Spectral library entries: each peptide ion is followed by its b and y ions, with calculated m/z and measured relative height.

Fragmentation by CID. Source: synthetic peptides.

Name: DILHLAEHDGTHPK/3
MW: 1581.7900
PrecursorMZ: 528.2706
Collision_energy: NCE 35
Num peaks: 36
191.116 2 y3++
229.118 181 b2
240.134 18 b4++
244.166 166 y2
270.150 22 y5++
296.676 18 b5++
332.195 5 b6++
342.202 63 b3
381.224 39 y3
396.193 142 y7++
460.715 30 y8++
465.246 283 b8++
479.261 138 b4
482.272 63 y4
496.233 223 y9++
522.759 375 b9++
539.294 239 y5
551.270 20 b10++
552.775 277 y10++
592.345 91 b5
621.305 687 y11++
654.321 230 y6
663.382 70 b6
670.323 485 b12++
677.847 999 y12++
718.849 67 b13++
734.389 24 y13++
791.379 16 y7
792.425 148 b7
920.422 11 y8
929.484 11 b8
991.459 38 y9
1044.511 8 b9
1101.532 4 b10
1104.543 23 y10
1202.580 14 b11

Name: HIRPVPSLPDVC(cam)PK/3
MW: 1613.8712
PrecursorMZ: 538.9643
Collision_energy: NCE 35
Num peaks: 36
202.602 1 y3++
204.129 4 b3++
244.166 76 y2
251.150 26 b2
252.136 8 y4++
302.190 42 b5++
350.716 64 b6++
358.176 778 y6++
394.232 281 b7++
404.196 30 y3
407.251 25 b3
414.718 45 y7++
450.774 390 b8++
458.234 4 y8++
499.301 19 b9++
503.265 373 y4
504.304 88 b4
506.760 116 y9++
556.814 306 b10++
603.373 158 b5
606.348 45 b11++
618.292 144 y5
682.871 106 y12++
686.364 110 b12++
700.425 77 b6
715.344 999 y6
734.890 4 b13++
739.413 156 y13++
787.457 171 b7
828.428 29 y7
900.541 353 b8
915.460 36 y8
1012.513 19 y9
1112.621 4 b10
1208.634 2 y11
1211.690 3 b11

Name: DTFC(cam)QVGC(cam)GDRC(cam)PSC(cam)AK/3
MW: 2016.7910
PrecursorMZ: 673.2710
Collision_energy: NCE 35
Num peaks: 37
217.082 13 b2
218.150 5 y2
233.110 3 y4++
281.636 5 y5++
361.652 11 y6++
364.150 16 b3
378.181 12 y3
439.702 39 y7++
465.213 12 y4
497.216 70 y8++
524.181 46 b4
525.726 144 y9++
562.265 80 y5
605.742 161 y10++
634.252 725 y11++
648.758 85 b11++
652.240 225 b5
683.787 346 y12++
722.296 26 y6
728.774 51 b12++
747.816 575 y13++
751.308 131 b6
777.300 96 b13++
808.329 28 b7
820.816 9 b14++
827.831 999 y14++
878.397 40 y7
900.831 37 b15++
901.365 567 y15++
936.350 30 b16++
968.360 23 b8
993.424 3 y8
1025.381 20 b9
1050.446 5 y9
1140.408 11 b10
1267.498 1 y11
1296.510 4 b11

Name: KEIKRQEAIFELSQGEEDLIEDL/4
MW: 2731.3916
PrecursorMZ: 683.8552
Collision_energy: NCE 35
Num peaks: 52
219.147 7 b5+++
247.129 60 y2
250.166 1 b4++
261.833 1 b6+++
328.216 3 b5++
366.221 1 b9+++
371.229 2 b3
376.171 41 y3
392.245 11 b6++
415.243 3 b10+++
458.258 19 b11+++
489.255 17 y4
492.285 4 b8++
495.952 37 b12+++
499.324 5 b4
524.963 19 b13+++
567.649 84 b14+++
586.656 61 b15+++
602.340 26 y5
622.362 50 b10++
629.671 64 b16+++
655.425 37 b5
672.685 75 b17+++
686.883 1 b11++
711.027 27 b18+++
717.367 18 y6
743.425 62 b12++
748.722 150 b19+++
783.484 6 b6
786.416 178 b20+++
786.941 773 b13++
846.409 24 y7
850.970 58 b14++
867.773 999 b22+++
868.773 574 y22+++
879.481 15 b15++
912.526 9 b7
944.002 5 b16++
975.452 23 y8
983.563 8 b8
1008.523 3 b17++
1032.473 26 y9
1096.647 1 b9
1117.545 1 y19++
1122.579 55 b19++
1160.532 4 y10
1238.134 1 y21++
1243.642 1 b21++
1243.716 1 b10
1247.564 4 y11
1302.656 1 y22++
1572.874 2 b13

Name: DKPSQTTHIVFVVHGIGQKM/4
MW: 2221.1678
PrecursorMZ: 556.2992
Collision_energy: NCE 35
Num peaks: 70
171.095 13 b3++
214.611 14 b4++
232.120 5 y4++
244.129 306 b2
257.471 14 y7+++
278.153 222 y2
278.640 222 b5++
290.494 19 y8+++
299.147 33 b8+++
317.173 10 y6++
323.516 20 y9+++
329.164 21 b6++
341.182 24 b3
372.539 6 y10+++
379.688 26 b7++
385.703 538 y7++
405.562 3 y11+++
406.212 34 y3
418.887 79 b11+++
428.214 71 b4
435.237 180 y8++
443.257 87 y12+++
448.217 344 b8++
451.910 84 b12+++
463.233 420 y4
484.771 160 y9++
488.943 322 y13+++
504.759 457 b9++
522.626 125 y14+++
530.619 236 b14+++
549.626 3 b15+++
556.273 21 b5
556.308 21 y15+++
558.305 87 y10++
576.317 165 y5
606.328 283 b17+++
607.839 898 y11++
627.828 270 b11++
628.005 270 y17+++
633.339 999 y6
649.015 701 b18+++
657.320 115 b6
664.381 708 y12++
677.362 694 b12++
691.713 762 b19+++
726.896 383 b13++
732.911 441 y13++
758.368 309 b7
770.398 354 y7
783.435 211 y14++
795.425 97 b14++
823.936 75 b15++
833.958 210 y15++
869.466 141 y8
880.478 166 b16++
895.427 91 b8
897.988 357 y16++
908.989 81 b17++
941.504 347 y17++
968.535 87 y9
973.018 277 b18++
1008.511 10 b9
1107.579 11 b10
1115.603 90 y10
1214.671 44 y11
1254.648 2 b11
1327.755 2 y12
1353.716 5 b12
1452.785 3 b13
1464.814 2 y13

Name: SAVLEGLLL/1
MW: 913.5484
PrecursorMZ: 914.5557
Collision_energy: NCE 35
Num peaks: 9
371.229 8 b4
415.292 7 y4
500.271 50 b5
544.334 29 y5
557.293 43 b6
657.418 46 y6
670.377 447 b7
756.487 12 y7
783.461 999 b8